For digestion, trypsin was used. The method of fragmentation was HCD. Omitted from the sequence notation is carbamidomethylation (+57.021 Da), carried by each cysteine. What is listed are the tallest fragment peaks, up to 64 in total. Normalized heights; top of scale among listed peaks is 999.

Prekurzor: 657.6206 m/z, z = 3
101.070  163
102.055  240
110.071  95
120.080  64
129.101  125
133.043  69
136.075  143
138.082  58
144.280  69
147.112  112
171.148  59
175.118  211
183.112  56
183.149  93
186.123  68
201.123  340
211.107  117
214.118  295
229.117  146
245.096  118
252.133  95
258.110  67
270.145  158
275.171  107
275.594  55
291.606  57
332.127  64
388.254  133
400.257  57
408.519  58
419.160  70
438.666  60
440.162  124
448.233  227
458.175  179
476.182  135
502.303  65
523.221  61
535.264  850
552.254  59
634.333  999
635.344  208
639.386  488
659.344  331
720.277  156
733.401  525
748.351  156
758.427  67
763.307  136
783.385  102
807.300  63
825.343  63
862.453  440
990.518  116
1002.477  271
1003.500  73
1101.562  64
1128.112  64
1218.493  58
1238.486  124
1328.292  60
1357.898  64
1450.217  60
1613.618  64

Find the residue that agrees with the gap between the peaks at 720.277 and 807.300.
The gap amounts to 87.023; the matching residue is serine (S) at residue mass 87.032.

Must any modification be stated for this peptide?
Yes. Mods: oxidation on M6.

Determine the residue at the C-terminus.
It is arginine (R).

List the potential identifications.
EVSCPM[Oxidation]SSSQEVVSCLR - strong

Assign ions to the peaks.
101.070  imm. Q
102.055  a1
133.043  imm. C(cam)
175.118  y1
201.123  a2
211.107  b2-H2O
229.117  b2
245.096  int. PM[Oxidation]
258.110  int. QE
332.127  int. PM[Oxidation]S
419.160  int. PM[Oxidation]SS
448.233  y3
458.175  b4-H2O
476.182  b4
535.264  y4
634.333  y5
720.277  b6
733.401  y6
748.351  y13^2
807.300  b7
862.453  y7
990.518  y8
1238.486  b11

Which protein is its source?
Thyroglobulin (TG, P01266), residues 2439 to 2455.

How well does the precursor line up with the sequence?
m/z (calc) = 657.6254; error = -7.3 ppm.

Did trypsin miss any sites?
Count: 0.

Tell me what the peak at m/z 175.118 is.
The peak at m/z 175.118 is assigned to y1, which represents the last residue (R), charge 1+.